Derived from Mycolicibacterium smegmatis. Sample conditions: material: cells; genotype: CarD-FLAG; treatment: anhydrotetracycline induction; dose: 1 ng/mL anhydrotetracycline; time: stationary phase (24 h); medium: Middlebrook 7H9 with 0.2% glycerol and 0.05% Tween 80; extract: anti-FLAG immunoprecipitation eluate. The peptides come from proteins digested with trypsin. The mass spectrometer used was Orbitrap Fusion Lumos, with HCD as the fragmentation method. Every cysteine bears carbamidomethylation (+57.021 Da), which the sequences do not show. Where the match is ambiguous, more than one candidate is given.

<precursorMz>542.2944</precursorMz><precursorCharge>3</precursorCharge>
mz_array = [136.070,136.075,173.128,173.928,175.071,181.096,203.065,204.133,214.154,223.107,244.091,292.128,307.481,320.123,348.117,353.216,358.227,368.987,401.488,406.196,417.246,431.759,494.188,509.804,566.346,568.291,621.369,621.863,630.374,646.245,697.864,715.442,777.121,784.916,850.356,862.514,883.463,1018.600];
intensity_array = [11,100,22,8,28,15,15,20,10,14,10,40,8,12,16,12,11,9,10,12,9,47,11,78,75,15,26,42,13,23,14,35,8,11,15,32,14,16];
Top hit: DSYQIGVFGLKGGVGK, 99%
Theoretical neutral mass: 1623.8621 Da; Precursor mass error: -0.4 ppm; Intensity explained: 68%; Bonds covered: 8 of 15; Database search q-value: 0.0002; Source protein: CobQ/CobB/MinD/ParA nucleotide binding domain-containing protein (MSMEG_0067, A0QNJ7); Precursor neutral mass: 1623.861 Da; Order not fixed by the main ion series: D1-S2, G6-V7, G9-K11, G12-V14, G15-K16
Peak identities: 136.075 -> Imm-Y; 509.804 -> y11^2; 566.346 -> y12^2; 431.759 -> y9^2; 621.863 -> y13-NH3^2; 292.128 -> int(YQ); 715.442 -> y8; 862.514 -> y9; 175.071 -> a2; 204.133 -> y2; 1018.600 -> y11; 348.117 -> b3-H2O; 203.065 -> b2; 630.374 -> y13^2; 358.227 -> y8^2; 494.188 -> b4; 417.246 -> y5